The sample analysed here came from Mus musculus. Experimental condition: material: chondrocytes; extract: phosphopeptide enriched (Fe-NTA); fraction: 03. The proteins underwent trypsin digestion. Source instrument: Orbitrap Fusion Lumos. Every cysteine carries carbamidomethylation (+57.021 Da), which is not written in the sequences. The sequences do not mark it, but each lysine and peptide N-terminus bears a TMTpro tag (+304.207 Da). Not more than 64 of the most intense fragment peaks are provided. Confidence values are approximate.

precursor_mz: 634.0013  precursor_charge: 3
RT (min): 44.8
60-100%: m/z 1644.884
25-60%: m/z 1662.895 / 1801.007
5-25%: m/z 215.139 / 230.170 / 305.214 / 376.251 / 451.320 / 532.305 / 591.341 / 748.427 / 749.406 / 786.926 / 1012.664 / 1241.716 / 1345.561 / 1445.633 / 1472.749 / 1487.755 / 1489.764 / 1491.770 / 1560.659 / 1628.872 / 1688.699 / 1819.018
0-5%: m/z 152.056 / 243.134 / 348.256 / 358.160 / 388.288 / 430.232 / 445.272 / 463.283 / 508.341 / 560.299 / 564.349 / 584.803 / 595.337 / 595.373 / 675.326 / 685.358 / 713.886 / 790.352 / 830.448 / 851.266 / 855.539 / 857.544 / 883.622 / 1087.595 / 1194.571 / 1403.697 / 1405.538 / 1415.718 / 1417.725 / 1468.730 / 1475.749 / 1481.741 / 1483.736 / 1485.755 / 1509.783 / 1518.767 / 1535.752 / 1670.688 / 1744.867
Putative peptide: AS[Phospho]DDDEKK, high
Modifications: phosphorylation on S2; Molecular formula: C59[13C]21H134N13[15N]6O30P; Theoretical neutral mass: 1898.9808 Da; Precursor error: +0.7 ppm; Matched intensity: 13%; Cleavages seen: 5 of 7; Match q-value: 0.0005; Precursor neutral mass: 1898.982 Da; Residues the ladder does not order: S2-D4
Interpreted peaks: 305.21 whole tag, 348.26 a1, 376.25 b1, 445.27 b2-98, 451.32 y1, 560.30 b3-98, 564.35 y4^2, 675.33 b4-98, 713.89 y7-98^2, 790.35 b5-98, 883.62 y2, 1012.66 y3